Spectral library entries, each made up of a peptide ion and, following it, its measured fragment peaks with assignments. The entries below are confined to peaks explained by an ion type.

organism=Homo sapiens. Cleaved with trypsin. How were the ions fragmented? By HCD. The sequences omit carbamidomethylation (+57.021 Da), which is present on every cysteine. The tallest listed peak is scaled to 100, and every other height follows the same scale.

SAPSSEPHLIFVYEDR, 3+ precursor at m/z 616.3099
102.057 8 imm. E
110.073 31 imm. H
120.082 100 imm. F
131.083 50 a2
136.077 66 imm. Y
159.078 18 b2
175.121 36 y1
290.149 17 y2
401.170 8 int. PSSE
582.258 33 y4
644.845 21 y10++
681.323 24 y5
796.396 24 y13++
828.397 74 y6
844.922 8 y14++
941.485 53 y7
1054.560 20 y8
Est. probability: 0.99

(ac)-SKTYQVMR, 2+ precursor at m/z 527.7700
175.119 6 y1
240.135 4 b2-H2O
258.145 43 b2
306.160 9 y2
341.182 3 b3-H2O
359.193 17 b3
405.228 8 y3
504.246 3 b4-H2O
518.767 29 precursor-H2O++
533.288 11 y4
696.351 31 y5
749.390 2 b6
779.388 5 y6-H2O
797.399 100 y6
Est. probability: 0.98

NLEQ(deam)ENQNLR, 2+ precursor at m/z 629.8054
175.119 14 y1
200.140 90 a2
211.107 4 b2-NH3
228.135 50 b2
241.083 3 int. EQ(deam)-H2O
259.091 3 int. EQ(deam)
288.205 3 y2
357.176 18 b3
402.246 7 y3
530.307 6 y4
644.349 32 y5
773.393 44 y6
884.425 5 y7-H2O
902.434 55 y7
1013.476 6 y8-H2O
1014.456 12 y8-NH3
1031.474 100 y8
Est. probability: 0.99

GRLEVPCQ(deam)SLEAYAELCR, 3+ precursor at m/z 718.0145
102.056 12 imm. E
136.076 37 imm. Y
173.129 12 int. SL-CO
175.119 23 y1
201.124 16 int. SL
207.114 8 int. AY-CO
215.140 6 int. LE-CO
230.097 8 int. PC-CO
235.109 7 int. AY
243.135 11 int. LE
258.091 18 int. PC
318.125 7 y2-NH3
326.694 8 b6++
335.150 13 y2
387.134 18 int. PCQ(deam)
448.234 29 y3
456.257 29 b4
471.231 8 b8++
474.166 9 int. PCQ(deam)S
505.741 14 b9-H2O++
514.747 14 b9++
527.331 11 a5
555.326 100 b5
571.288 8 b10++
577.277 49 y4
635.811 11 b11++
648.314 80 y5
671.329 9 b12++
716.295 12 int. PCQ(deam)SLE
811.377 90 y6
882.415 95 y7
913.459 12 a8
941.451 22 b8
993.447 8 y8-H2O
1010.474 39 b9-H2O
1011.459 90 y8
1028.484 34 b9
1113.577 11 a10
1124.539 20 y9
1141.573 12 b10
1211.577 12 y10
1270.612 14 b11
1341.646 18 b12
Est. probability: 0.99